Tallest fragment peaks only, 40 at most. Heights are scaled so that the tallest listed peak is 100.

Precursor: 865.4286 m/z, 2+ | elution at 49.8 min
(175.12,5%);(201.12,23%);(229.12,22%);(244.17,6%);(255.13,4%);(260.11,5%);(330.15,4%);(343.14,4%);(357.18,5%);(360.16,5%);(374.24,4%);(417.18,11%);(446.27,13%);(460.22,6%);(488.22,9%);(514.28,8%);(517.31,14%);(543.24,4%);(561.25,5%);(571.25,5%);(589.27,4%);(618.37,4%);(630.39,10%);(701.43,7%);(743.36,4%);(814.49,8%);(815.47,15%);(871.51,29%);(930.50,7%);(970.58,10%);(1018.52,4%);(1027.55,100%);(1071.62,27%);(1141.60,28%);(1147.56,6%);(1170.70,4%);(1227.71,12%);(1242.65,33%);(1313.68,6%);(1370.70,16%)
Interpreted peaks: 175.12 -> y(1), 446.27 -> y(4), 517.31 -> y(5), 630.39 -> y(6), 701.43 -> y(7), 815.47 -> y(8), 930.50 -> y(9), 1027.55 -> y(10), 514.28 -> y(10)++, 1141.60 -> y(11), 1242.65 -> y(12), 1313.68 -> y(13), 1370.70 -> y(14), 229.12 -> b(2), 360.16 -> b(3), 417.18 -> b(4), 488.22 -> b(5), 589.27 -> b(6), 201.12 -> a(2), 460.22 -> a(5), 260.11 -> int. MGA
Likeliest peptide: DLMGATNPDNALAGTLR
How sure: firm
Other possibilities: none close
Modified residues: none
Molecular formula: C71H120N22O26S
Matched intensity: 70%
Bond coverage: 13 of 16
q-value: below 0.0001
Source protein: Nucleoside diphosphate kinase (ndk, Q7N710)
Location: 88-104
Organism: Photorhabdus laumondii
Stretches of unproven order: D1-L2, G14-L16

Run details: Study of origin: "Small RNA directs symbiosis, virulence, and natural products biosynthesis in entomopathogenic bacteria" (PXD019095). Sample origin: Photorhabdus laumondii. Digestion enzyme: trypsin. What were the spectra measured on? Q Exactive.